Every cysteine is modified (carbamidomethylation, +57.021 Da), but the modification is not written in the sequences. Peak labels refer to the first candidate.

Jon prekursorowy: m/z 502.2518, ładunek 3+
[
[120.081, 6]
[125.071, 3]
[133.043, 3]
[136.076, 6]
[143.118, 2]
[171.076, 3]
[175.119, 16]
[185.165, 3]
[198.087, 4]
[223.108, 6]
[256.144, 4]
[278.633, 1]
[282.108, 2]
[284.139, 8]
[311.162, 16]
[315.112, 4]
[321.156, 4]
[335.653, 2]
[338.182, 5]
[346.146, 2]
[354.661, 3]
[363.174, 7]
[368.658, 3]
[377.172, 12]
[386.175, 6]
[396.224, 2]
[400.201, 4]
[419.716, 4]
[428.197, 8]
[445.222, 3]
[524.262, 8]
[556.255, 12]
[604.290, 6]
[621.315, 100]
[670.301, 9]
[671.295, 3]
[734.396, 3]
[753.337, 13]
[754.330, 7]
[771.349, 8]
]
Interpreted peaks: 175.119 is y1 +R, 338.182 is y2 +Y, 524.262 is y3 +W, 621.315 is y4 +P, 311.162 is y4++, 734.396 is y5 +I, 315.112 is b3 +CPG, 428.197 is b4 +L, 556.255 is b5 +Q, 670.301 is b6 +N, 771.349 is b7 +T, 321.156 is y2-NH3, 604.290 is y4-NH3, 753.337 is b7-H2O, 133.043 is a1, 400.201 is a4, 256.144 is int PW-CO, 284.139 is int PW, 396.224 is int PGLQ, 136.076 is immonium Y
Assignment: CPGLQNTIPWYR
Estimated confidence: very high, 99%
Other contenders: none
Modifications: only the fixed ones; Calculated monoisotopic mass: 1503.7293 Da; Mass error: +2.9 ppm; Intensity explained: 75%; Bond coverage: 9 of 11; Stretches of unproven order: C1-G3

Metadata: Species of origin: Homo sapiens. Recorded for this sample: material: colorectal tissue, microdissected cells (FFPE); clinical group: normal mucosa. Enzyme used for proteolysis: trypsin. Fragmentation type: HCD.